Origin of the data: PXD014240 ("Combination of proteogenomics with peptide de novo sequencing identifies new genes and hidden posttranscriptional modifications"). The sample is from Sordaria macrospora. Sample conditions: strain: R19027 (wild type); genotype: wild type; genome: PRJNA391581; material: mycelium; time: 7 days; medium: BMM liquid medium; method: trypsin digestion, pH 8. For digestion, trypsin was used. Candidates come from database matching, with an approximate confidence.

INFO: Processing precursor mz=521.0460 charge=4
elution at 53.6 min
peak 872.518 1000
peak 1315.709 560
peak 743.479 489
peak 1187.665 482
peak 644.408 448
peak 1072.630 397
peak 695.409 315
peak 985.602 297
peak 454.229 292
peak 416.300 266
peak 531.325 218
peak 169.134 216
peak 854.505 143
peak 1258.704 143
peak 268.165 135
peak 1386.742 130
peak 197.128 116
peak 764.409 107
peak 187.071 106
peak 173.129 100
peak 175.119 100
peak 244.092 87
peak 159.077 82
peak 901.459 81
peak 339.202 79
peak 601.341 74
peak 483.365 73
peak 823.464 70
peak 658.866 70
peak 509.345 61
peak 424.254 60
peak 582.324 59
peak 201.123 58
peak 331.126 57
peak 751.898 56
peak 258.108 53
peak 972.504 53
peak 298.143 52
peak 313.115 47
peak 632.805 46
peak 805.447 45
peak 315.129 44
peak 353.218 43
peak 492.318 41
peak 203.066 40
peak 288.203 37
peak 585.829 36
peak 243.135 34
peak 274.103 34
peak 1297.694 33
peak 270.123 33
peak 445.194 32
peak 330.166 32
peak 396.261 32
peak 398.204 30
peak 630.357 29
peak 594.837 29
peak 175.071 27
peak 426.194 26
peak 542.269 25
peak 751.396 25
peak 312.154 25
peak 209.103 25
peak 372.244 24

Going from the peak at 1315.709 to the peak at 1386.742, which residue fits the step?
Subtraction gives 71.033, which matches the residue mass of alanine (A) (71.037).

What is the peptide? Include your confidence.
LKPVAADAGADSIEVLDKIR
Match confidence: confident
Other candidates: none

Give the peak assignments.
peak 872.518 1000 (y7)
peak 1315.709 560 (y12)
peak 743.479 489 (y6)
peak 1187.665 482 (y10)
peak 644.408 448 (y5)
peak 1072.630 397 (y9)
peak 695.409 315 (b7)
peak 985.602 297 (y8)
peak 454.229 292 (int(PVAAD))
peak 416.300 266 (y3)
peak 531.325 218 (y4)
peak 169.134 216 (int(PV-CO))
peak 854.505 143 (y7-H2O)
peak 1258.704 143 (y11)
peak 268.165 135 (int(PVA))
peak 1386.742 130 (y13)
peak 197.128 116 (int(PV))
peak 764.409 107 (?)
peak 187.071 106 (int(AD))
peak 173.129 100 (int(SI-CO))
peak 175.119 100 (y1)
peak 244.092 87 (int(DAG))
peak 159.077 82 (int(AD-CO))
peak 901.459 81 (?)
peak 339.202 79 (b7-H2O²⁺)
peak 601.341 74 (?)
peak 483.365 73 (?)
peak 823.464 70 (b9)
peak 658.866 70 (?)
peak 509.345 61 (b5)
peak 424.254 60 (?)
peak 582.324 59 (?)
peak 201.123 58 (int(SI))
peak 331.126 57 (int(GADS))
peak 751.898 56 (?)
peak 258.108 53 (int(AAD))
peak 972.504 53 (?)
peak 298.143 52 (?)
peak 313.115 47 (?)
peak 632.805 46 (?)
peak 805.447 45 (b9-H2O)
peak 315.129 44 (int(ADAG))
peak 353.218 43 (?)
peak 492.318 41 (b5-NH3)
peak 203.066 40 (int(DS))
peak 288.203 37 (y2)
peak 585.829 36 (y10-NH3²⁺)
peak 243.135 34 (int(IE))
peak 274.103 34 (int(ADS))
peak 1297.694 33 (?)
peak 270.123 33 (?)
peak 445.194 32 (int(DSIE))
peak 330.166 32 (int(SIE))
peak 396.261 32 (int(KPVA))
peak 398.204 30 (?)
peak 630.357 29 (?)
peak 594.837 29 (?)
peak 175.071 27 (int(DS-CO))
peak 426.194 26 (?)
peak 542.269 25 (?)
peak 751.396 25 (y14²⁺)
peak 312.154 25 (int(SIE-H2O))
peak 209.103 25 (?)
peak 372.244 24 (y6²⁺)

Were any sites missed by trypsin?
1 missed: after K18.

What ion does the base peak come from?
Assignment for m/z 872.518: y7, i.e. the last 7 residues (EVLDKIR), charge 1+.

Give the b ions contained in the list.
b5, b7 and b9.